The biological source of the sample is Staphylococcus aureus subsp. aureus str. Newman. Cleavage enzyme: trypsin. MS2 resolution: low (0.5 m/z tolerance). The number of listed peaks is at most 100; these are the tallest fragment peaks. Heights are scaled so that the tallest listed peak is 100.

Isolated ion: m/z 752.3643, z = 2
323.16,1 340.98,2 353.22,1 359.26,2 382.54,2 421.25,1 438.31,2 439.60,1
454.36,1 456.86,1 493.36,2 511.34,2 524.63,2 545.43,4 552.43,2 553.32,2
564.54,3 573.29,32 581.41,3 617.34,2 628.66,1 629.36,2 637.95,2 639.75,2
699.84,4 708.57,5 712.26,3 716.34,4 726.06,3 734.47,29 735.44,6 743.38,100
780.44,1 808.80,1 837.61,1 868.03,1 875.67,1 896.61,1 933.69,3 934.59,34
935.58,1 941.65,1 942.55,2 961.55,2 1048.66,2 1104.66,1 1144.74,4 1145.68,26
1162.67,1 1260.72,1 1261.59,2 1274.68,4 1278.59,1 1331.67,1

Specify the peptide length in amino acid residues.
Residue count: 13.

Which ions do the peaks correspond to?
y5 545.43
y6 708.57
y8 934.59
y9 1048.66
y10 1145.68
y10++ 573.29
y11 1274.68
y11++ 637.95
b3 359.26
y10-H2O++ 564.54
b4-H2O 438.31
b5-NH3 553.32
precursor-H2O++ 743.38
y8 isotope 935.58

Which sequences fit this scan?
QTEPNPEYYGVAK[Label:13C(6)15N(2)]
Est. probability: 99%
Competing matches: none in contention

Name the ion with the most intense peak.
The signal at m/z 743.38 corresponds to precursor-H2O++, namely the whole peptide after loss of water.

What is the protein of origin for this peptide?
Lipoteichoic acid synthase (ltaS, Q99VQ4), residues 233 to 245.